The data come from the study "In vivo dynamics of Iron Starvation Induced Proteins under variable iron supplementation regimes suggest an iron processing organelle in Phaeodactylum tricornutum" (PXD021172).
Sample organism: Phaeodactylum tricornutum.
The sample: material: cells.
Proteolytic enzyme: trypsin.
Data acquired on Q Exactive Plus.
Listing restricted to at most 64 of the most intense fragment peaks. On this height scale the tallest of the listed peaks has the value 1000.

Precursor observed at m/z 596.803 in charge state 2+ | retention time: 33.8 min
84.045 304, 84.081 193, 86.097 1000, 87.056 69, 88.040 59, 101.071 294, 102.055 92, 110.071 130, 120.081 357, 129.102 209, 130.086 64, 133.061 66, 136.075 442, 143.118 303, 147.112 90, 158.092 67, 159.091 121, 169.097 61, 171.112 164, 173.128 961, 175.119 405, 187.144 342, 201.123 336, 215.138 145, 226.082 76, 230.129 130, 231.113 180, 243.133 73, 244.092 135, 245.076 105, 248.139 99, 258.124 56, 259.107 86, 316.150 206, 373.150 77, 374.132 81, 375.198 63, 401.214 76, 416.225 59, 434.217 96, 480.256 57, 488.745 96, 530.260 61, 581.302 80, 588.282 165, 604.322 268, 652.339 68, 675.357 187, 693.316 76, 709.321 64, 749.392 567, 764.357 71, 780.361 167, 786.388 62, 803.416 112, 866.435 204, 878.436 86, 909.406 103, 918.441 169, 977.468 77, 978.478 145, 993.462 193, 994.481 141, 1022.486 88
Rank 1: AVLEASNEFGR
Certainty: 99%
Not ruled out: none in contention
Elemental formula: C51H81N15O18 | Calculated mass: 1191.5884 Da | Explained intensity: 30% | Species: Phaeodactylum tricornutum
Annotated peaks: 84.045 [E-H2O immonium] | 86.097 [L/I immonium] | 87.056 [N immonium] | 102.055 [E immonium] | 120.081 [F immonium] | 143.118 [a2+] | 158.092 [y1-NH3+] | 171.112 [b2+] | 175.119 [y1+] | 588.282 [parent-NH3++] | 709.321 [y6+] | 780.361 [y7+] | 909.406 [y8+] | 1022.486 [y9+]